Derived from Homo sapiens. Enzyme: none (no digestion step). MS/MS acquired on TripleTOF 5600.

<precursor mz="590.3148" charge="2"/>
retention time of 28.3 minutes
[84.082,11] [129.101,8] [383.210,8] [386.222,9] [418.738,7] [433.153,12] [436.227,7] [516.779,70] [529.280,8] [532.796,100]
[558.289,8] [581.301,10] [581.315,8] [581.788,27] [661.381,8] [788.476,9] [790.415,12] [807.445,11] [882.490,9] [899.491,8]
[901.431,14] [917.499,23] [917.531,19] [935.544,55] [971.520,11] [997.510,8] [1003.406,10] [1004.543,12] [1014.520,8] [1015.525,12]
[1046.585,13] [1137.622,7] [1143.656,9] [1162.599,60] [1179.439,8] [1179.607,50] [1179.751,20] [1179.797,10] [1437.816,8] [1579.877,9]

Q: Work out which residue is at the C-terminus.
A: Phenylalanine (F).

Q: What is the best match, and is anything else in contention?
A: {"DEKESRRLF": 0.99}

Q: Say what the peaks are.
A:
mz,ion
84.082,Imm-K-17
529.280,int(ESRR)
532.796,y8^2
581.301,precursor-18^2
581.788,precursor-17^2
661.381,y5-17
790.415,y6-17
807.445,y6
901.431,b7
917.531,y7-18
935.544,y7
997.510,b8-17
1014.520,b8
1046.585,y8-18
1179.607,precursor

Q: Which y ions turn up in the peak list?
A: y6, y7 and y8.

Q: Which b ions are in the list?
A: b7 and b8.